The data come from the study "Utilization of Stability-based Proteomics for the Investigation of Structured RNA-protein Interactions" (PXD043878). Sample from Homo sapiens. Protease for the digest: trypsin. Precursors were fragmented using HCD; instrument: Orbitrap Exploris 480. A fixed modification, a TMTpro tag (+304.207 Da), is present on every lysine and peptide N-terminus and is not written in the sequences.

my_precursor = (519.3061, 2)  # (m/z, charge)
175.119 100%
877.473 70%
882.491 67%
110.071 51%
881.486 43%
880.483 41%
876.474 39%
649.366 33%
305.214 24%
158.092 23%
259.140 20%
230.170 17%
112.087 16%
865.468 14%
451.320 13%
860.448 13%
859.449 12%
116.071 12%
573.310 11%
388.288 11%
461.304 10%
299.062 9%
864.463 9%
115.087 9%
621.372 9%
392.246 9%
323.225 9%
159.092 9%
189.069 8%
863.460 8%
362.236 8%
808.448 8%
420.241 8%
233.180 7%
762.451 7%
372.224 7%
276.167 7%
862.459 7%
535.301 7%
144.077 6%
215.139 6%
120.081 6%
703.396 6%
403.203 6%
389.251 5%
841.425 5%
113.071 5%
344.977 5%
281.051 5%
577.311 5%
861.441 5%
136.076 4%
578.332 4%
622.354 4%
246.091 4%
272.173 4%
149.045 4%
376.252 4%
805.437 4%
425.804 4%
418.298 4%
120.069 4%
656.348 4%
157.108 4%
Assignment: GVGMLTR
ID confidence: very high, 98%
PTMs: only the fixed ones
Error: -4.6 ppm
Cleavages seen: 5 of 6
From protein: Nck-associated protein 1 (NCKAP1, Q9Y2A7)
Precursor neutral mass: 1036.598 Da
Peak identities: y1+ = 175.12 | y2+ = 276.17 | y3+ = 389.25 | y5+ = 577.31 | b1+ = 362.24 | b2+ = 461.30 | b4+ = 649.37 | b5+ = 762.45 | y1-H2O+ = 157.11 | y1-NH3+ = 158.09 | y2-NH3+ = 259.14 | y3-NH3+ = 372.22 | a4+ = 621.37 | internal-GMLT = 403.20 | imm(R-NH3) = 112.09 | tag ion = 305.21